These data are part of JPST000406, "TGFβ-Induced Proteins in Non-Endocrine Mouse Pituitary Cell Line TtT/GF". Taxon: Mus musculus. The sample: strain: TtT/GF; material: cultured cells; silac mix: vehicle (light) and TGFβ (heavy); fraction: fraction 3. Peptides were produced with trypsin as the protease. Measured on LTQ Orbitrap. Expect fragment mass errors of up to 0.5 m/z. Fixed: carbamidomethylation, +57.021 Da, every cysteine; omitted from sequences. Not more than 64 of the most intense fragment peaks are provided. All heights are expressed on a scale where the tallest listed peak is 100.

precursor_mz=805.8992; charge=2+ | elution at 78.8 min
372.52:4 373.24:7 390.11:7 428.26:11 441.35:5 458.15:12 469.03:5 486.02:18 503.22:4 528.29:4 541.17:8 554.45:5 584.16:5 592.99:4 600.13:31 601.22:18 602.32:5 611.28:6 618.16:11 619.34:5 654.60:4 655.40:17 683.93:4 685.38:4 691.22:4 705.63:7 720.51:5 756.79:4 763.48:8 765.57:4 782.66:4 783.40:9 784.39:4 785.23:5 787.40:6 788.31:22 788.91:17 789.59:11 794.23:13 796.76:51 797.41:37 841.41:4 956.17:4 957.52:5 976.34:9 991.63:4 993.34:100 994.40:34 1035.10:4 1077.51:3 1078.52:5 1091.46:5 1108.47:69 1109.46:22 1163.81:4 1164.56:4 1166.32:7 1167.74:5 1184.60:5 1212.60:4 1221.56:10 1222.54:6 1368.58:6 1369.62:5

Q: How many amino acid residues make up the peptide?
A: Residue count: 13.

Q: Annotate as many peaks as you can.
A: 428.26 y3 +CDK[Label:13C(6)], 541.17 y4 +L, 655.40 y5 +N, 783.40 y6 +Q, 993.34 y8 +PL, 1108.47 y9 +D, 1221.56 y10 +I, 611.28 y10(2+), 1368.58 y11 +F, 390.11 b3 +QNF, 503.22 b4 +I, 618.16 b5 +D, 976.34 y8-NH3, 1091.46 y9-NH3, 373.24 b3-NH3, 486.02 b4-NH3, 600.13 b5-H2O, 796.76 p-H2O(2+), 619.34 b5 M+1, 784.39 y6 M+1, 994.40 y8 M+1, 1109.46 y9 M+1, 1222.54 y10 M+1, 1369.62 y11 M+1

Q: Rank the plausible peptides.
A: QNFIDPLQNLCDK[Label:13C(6)] (0.99)

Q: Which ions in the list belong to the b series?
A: b3, b4 and b5.

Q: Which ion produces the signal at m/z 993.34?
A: m/z 993.34 corresponds to y8, i.e. the last 8 residues (PLQNLCDK), charge 1+.